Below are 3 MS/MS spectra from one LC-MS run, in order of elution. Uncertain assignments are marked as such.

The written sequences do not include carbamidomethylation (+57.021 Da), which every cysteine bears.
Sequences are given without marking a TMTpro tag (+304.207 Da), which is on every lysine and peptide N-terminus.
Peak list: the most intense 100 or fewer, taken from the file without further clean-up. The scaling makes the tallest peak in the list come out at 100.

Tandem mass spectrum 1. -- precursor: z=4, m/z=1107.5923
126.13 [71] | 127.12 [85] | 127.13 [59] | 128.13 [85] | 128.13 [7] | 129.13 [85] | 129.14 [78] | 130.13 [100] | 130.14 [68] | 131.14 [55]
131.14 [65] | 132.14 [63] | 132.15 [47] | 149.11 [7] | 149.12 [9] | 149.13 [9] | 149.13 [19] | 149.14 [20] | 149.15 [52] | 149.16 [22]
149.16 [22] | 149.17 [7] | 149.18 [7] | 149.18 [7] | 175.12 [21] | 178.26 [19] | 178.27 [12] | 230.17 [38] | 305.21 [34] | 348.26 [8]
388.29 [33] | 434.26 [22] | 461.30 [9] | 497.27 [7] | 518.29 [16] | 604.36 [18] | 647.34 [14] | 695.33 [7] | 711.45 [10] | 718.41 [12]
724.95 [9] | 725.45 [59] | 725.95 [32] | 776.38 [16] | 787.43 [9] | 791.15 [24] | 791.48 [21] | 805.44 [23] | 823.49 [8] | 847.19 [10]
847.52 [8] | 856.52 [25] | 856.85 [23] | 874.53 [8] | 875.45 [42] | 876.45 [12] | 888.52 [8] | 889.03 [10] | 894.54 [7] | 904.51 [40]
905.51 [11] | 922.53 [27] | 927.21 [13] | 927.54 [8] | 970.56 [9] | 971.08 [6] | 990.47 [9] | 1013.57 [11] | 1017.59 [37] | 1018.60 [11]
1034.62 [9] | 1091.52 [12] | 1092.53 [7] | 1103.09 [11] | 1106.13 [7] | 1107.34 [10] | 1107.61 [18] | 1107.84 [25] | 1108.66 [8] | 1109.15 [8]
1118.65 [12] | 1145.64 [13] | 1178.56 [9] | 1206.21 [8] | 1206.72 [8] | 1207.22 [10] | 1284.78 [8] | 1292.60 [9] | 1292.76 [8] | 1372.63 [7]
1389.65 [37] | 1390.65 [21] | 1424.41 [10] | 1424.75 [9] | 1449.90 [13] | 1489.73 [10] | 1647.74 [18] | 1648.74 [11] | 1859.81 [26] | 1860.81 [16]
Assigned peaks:
m/z 175.12: y1
m/z 518.29: y4
m/z 647.34: y5
m/z 776.38: y6
m/z 875.45: y7
m/z 990.47: y8
m/z 1091.52: y9
m/z 1178.56: y10
m/z 1292.60: y11
m/z 1389.65: y12
m/z 695.33: y12^2+
m/z 1647.74: y14
m/z 1859.81: y16
m/z 1489.73: y23^2+
m/z 434.26: b1
m/z 604.36: b3
m/z 718.41: b4
m/z 805.44: b5
m/z 904.51: b6
m/z 1017.59: b7
m/z 1449.90: b8
m/z 725.45: b8^2+
m/z 889.03: b11^2+
m/z 970.56: b12^2+
m/z 1284.78: b15^2+
m/z 1013.57: b19^3+
m/z 1372.63: y12-NH3
m/z 787.43: b5-H2O
m/z 1103.09: precursor-H2O^4+
m/z 305.21: cleaved tag
m/z 126.13: reporter ion
m/z 127.12: reporter ion
m/z 127.13: reporter ion
m/z 128.13: reporter ion
m/z 128.13: reporter ion
m/z 129.13: reporter ion
m/z 129.14: reporter ion
m/z 130.13: reporter ion
m/z 130.14: reporter ion
m/z 131.14: reporter ion
m/z 131.14: reporter ion
m/z 132.14: reporter ion
m/z 132.15: reporter ion
m/z 725.95: b8^2+ iso1
m/z 876.45: y7 iso1
m/z 905.51: b6 iso1
m/z 1018.60: b7 iso1
m/z 1092.53: y9 iso1
m/z 1390.65: y12 iso1
m/z 1648.74: y14 iso1
m/z 1860.81: y16 iso1
Rank 1: EGLNSVIKPTQ[Deamidated]YKPVPDEEPNSTDVEETLER
Posterior probability: 0.75
Other contenders: EGLNSVIKPTQYKPVPDEEPNSTDVEETLER at M+1 (confidence 0.15)
The 1 Da shift has two readings: isotope or deamidation.
Protein match: Tropomodulin-1 (Tmod1, P49813) | Species: Mus musculus

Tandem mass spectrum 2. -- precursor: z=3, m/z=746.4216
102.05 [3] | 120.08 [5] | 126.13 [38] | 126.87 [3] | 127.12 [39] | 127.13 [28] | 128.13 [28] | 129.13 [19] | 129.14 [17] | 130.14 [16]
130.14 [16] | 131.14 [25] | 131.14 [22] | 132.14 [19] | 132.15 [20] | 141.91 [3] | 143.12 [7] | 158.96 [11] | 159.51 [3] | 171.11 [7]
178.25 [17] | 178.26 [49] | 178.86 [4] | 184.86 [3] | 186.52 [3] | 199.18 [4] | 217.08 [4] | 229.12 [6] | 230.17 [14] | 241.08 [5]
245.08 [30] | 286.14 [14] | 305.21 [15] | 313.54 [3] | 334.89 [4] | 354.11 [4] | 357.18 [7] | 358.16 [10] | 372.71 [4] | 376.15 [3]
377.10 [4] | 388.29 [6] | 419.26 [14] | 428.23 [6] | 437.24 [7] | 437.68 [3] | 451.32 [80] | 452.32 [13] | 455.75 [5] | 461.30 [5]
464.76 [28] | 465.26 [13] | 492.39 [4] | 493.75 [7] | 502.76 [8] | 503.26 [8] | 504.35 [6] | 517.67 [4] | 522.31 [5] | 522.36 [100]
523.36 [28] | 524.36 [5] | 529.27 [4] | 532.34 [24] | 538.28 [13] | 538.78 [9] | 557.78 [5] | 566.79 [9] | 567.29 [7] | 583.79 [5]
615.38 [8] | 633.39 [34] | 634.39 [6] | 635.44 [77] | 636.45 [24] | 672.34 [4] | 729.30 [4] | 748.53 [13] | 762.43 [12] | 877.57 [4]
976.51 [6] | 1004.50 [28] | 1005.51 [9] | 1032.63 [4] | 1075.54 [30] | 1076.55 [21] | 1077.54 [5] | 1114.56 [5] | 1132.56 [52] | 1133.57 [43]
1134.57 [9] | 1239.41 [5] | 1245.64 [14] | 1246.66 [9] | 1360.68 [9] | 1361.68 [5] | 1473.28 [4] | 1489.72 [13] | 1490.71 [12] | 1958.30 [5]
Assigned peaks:
m/z 451.32: y1
m/z 522.36: y2
m/z 635.44: y3
m/z 748.53: y4
m/z 877.57: y5
m/z 419.26: b1
m/z 532.34: b2
m/z 633.39: b3
m/z 762.43: b4
m/z 1004.50: b6
m/z 1075.54: b7
m/z 1132.56: b8
m/z 1245.64: b9
m/z 1360.68: b10
m/z 1489.72: b11
m/z 615.38: b3-H2O
m/z 1114.56: b8-H2O
m/z 504.35: a2
m/z 976.51: a6
m/z 143.12: internal-GL-CO
m/z 171.11: internal-GL
m/z 217.08: internal-DE-CO
m/z 229.12: internal-LD
m/z 241.08: internal-EE[Dehydrated]
m/z 245.08: internal-DE
m/z 286.14: internal-GLD
m/z 357.18: internal-AGLD
m/z 358.16: internal-LDE
m/z 102.05: immonium E
m/z 305.21: cleaved tag
m/z 126.13: reporter ion
m/z 127.12: reporter ion
m/z 127.13: reporter ion
m/z 128.13: reporter ion
m/z 129.13: reporter ion
m/z 129.14: reporter ion
m/z 130.14: reporter ion
m/z 130.14: reporter ion
m/z 131.14: reporter ion
m/z 131.14: reporter ion
m/z 132.14: reporter ion
m/z 132.15: reporter ion
m/z 452.32: y1 iso1
m/z 523.36: y2 iso1
m/z 524.36: y2 iso2
m/z 634.39: b3 iso1
m/z 636.45: y3 iso1
m/z 1005.51: b6 iso1
m/z 1076.55: b7 iso1
m/z 1077.54: b7 iso2
m/z 1133.57: b8 iso1
m/z 1134.57: b8 iso2
m/z 1361.68: b10 iso1
m/z 1490.71: b11 iso1
Rank 1: NLTEE[Dehydrated]MAGLDEIIAK
Posterior probability: 0.80
Other contenders: NLTE[Dehydrated]EMAGLDEIIAK (confidence 0.10)
Same sequence; the site is what is uncertain.
Protein match: Myosin-6 (Myh6, Q02566) | Species: Mus musculus

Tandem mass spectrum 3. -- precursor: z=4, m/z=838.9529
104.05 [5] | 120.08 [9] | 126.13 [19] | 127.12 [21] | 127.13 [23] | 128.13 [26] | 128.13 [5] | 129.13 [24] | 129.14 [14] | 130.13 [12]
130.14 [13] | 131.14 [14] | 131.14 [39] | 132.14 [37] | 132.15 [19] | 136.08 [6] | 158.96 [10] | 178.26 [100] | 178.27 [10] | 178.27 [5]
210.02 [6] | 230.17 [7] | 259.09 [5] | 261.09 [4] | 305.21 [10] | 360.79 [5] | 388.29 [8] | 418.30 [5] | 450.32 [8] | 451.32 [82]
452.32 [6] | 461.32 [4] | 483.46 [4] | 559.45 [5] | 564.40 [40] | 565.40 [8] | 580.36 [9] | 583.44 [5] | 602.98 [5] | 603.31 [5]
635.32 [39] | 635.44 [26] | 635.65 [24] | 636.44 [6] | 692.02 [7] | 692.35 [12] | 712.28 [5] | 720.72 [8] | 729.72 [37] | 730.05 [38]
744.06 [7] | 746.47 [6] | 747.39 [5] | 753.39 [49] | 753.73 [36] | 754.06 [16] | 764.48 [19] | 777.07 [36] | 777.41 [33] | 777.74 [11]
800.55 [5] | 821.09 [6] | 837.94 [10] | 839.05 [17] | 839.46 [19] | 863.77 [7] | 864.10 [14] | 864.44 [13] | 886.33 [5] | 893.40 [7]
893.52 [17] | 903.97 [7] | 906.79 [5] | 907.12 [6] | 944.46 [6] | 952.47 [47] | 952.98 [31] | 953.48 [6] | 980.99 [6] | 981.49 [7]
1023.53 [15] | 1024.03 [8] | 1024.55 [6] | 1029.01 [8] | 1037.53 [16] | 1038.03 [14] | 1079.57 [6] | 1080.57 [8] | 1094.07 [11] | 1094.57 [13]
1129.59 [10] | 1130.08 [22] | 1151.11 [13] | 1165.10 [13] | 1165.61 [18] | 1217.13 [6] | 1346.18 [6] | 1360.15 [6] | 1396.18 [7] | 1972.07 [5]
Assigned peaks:
m/z 451.32: y1
m/z 564.40: y2
m/z 635.44: y3
m/z 764.48: y4
m/z 893.52: y5
m/z 461.32: b1
m/z 952.47: b15^2+
m/z 635.32: b15^3+
m/z 980.99: b16^2+
m/z 1037.53: b17^2+
m/z 692.02: b17^3+
m/z 1094.07: b18^2+
m/z 729.72: b18^3+
m/z 1129.59: b19^2+
m/z 753.39: b19^3+
m/z 1165.10: b20^2+
m/z 777.07: b20^3+
m/z 863.77: b22^3+
m/z 906.79: b23^3+
m/z 746.47: y4-H2O
m/z 1029.01: b17-NH3^2+
m/z 259.09: internal-EE
m/z 261.09: internal-ME
m/z 104.05: immonium M
m/z 120.08: immonium F
m/z 305.21: cleaved tag
m/z 126.13: reporter ion
m/z 127.12: reporter ion
m/z 127.13: reporter ion
m/z 128.13: reporter ion
m/z 128.13: reporter ion
m/z 129.13: reporter ion
m/z 129.14: reporter ion
m/z 130.13: reporter ion
m/z 130.14: reporter ion
m/z 131.14: reporter ion
m/z 131.14: reporter ion
m/z 132.14: reporter ion
m/z 132.15: reporter ion
m/z 452.32: y1 iso1
m/z 565.40: y2 iso1
m/z 635.65: b15^3+ iso1
m/z 636.44: y3 iso1
m/z 692.35: b17^3+ iso1
m/z 730.05: b18^3+ iso1
m/z 753.73: b19^3+ iso1
m/z 754.06: b19^3+ iso2
m/z 777.41: b20^3+ iso1
m/z 777.74: b20^3+ iso2
m/z 864.10: b22^3+ iso1
m/z 864.44: b22^3+ iso2
m/z 907.12: b23^3+ iso1
m/z 952.98: b15^2+ iso1
m/z 953.48: b15^2+ iso2
m/z 981.49: b16^2+ iso1
m/z 1038.03: b17^2+ iso1
m/z 1094.57: b18^2+ iso1
m/z 1130.08: b19^2+ iso1
m/z 1165.61: b20^2+ iso1
Rank 1: RPECFGPALRGEGGN[Deamidated]GLLAAMEEAIK
Posterior probability: 0.90
Protein match: Ryanodine receptor 2 (Ryr2, E9Q401) | Species: Mus musculus

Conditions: The sample under study is from Mus musculus. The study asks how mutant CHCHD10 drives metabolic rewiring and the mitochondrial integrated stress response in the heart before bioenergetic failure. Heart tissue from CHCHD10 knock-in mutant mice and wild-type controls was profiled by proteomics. Proteolysis was carried out with trypsin. The instrument was Orbitrap Fusion Lumos, and the fragmentation method was HCD.